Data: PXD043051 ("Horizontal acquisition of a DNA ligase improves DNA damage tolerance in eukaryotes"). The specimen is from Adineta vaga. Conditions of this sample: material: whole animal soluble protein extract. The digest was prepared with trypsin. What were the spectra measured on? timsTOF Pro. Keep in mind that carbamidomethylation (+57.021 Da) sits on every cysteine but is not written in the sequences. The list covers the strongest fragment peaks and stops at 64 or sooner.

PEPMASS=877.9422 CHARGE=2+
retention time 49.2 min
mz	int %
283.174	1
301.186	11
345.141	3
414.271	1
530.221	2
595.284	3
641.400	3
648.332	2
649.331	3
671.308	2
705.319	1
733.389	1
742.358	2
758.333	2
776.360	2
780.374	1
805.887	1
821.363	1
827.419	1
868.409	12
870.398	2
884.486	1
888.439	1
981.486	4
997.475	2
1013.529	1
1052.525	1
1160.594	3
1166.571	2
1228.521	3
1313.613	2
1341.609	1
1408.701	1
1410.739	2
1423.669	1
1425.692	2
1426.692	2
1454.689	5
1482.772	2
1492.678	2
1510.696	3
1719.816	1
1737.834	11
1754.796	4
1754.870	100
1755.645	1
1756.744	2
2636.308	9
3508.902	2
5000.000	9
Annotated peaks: 301.186 is y3 +PGK | 414.271 is y4 +L | 641.400 is y6 +NL | 884.486 is y8 +QD | 1013.529 is y9 +E | 1160.594 is y10 +F | 649.331 is y11(2+) +H | 1410.739 is y12 +I | 827.419 is y14(2+) +NE | 345.141 is b3 +TNE | 595.284 is b5 +IH | 742.358 is b6 +F | 1228.521 is b10 | 1341.609 is b11 +L | 671.308 is b11(2+) | 1454.689 is b12 +L | 1313.613 is a11 | 1426.692 is a12 | 1754.870 is parent
Rank 1: TNEIHFEQDNLLPGK 99%
Elemental formula: C77H119N21O26
Precursor error: +3.6 ppm
Explained intensity: 62%
Bond coverage: 10 of 14
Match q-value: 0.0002
Measured neutral mass: 1753.870 Da